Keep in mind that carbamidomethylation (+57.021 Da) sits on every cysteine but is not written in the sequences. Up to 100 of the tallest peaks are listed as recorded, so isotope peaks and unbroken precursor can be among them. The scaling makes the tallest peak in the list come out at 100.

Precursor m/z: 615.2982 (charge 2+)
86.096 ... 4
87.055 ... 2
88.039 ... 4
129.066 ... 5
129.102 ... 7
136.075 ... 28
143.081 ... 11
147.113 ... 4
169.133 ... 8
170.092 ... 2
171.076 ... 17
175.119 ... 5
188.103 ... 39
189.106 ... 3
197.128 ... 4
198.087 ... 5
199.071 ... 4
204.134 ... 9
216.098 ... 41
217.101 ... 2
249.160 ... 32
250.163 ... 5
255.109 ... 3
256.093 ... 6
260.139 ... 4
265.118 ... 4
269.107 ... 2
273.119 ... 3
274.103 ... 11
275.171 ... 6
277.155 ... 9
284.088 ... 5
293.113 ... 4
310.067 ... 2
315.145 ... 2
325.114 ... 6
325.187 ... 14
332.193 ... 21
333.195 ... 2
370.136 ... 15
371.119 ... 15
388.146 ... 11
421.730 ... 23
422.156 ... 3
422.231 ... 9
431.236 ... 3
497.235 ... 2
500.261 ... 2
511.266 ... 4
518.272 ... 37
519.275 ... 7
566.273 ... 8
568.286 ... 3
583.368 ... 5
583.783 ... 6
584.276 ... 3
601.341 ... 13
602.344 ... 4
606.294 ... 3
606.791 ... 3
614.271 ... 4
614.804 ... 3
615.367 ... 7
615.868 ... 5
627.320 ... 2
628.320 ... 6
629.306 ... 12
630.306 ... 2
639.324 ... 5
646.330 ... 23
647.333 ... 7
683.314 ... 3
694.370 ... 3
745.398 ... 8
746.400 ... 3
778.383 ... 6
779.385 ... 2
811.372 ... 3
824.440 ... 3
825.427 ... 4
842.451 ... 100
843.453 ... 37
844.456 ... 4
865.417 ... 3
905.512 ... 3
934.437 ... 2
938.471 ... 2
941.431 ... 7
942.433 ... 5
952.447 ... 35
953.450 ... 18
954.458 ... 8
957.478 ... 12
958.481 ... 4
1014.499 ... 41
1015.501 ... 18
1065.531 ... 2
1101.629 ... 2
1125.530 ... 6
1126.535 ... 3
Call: NTGDPVQWGAGK [confident, 99%]
Chemical formula: C53H80N16O18
Theoretical neutral mass: 1228.5836 Da
Mass error: -1.5 ppm
Intensity explained: 65%
Backbone bonds with an ion: 10 of 11
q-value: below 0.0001
Precursor neutral mass: 1228.582 Da
Order not fixed by the main ion series: N1-T2
Peak labels: a1 = 87.06, immonium D = 88.04, int(GA) = 129.07, y1-H2O = 129.10, y1 = 147.11, int(PV-CO) = 169.13, a2 = 188.10, a2 isotope = 189.11, int(PV) = 197.13, b2-H2O = 198.09, b2-NH3 = 199.07, y2 = 204.13, b2 = 216.10, b2 isotope = 217.10, b3-H2O = 255.11, b3-NH3 = 256.09, b3 = 273.12, int(TGD) = 274.10, y3 = 275.17, int(QW) = 315.15, int(PVQ) = 325.19, y4 = 332.19, y4 isotope = 333.20, b4-H2O = 370.14, b4-NH3 = 371.12, b4 = 388.15, y8++ = 421.73, y8++ isotope = 422.23, int(PVQW) = 511.27, y5 = 518.27, y5 isotope = 519.28, int(PVQWG) = 568.29, precursor-H2O++ = 606.29, precursor-H2O++ isotope = 606.79, y6-NH3 = 629.31, y6-NH3 isotope = 630.31, int(PVQWGA) = 639.32, y6 = 646.33, y6 isotope = 647.33, y7 = 745.40, y7 isotope = 746.40, y8-NH3 = 825.43, y8 = 842.45, y8 isotope = 843.45, y8 2nd isotope = 844.46, y9 = 957.48, y9 isotope = 958.48, y10 = 1014.50, y10 isotope = 1015.50

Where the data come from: The sample originates from Prevotella intermedia ATCC 25611 = DSM 20706. Sample conditions: strain: ATCC 25611. The digest was prepared with trypsin. Spectra from Orbitrap Fusion Lumos.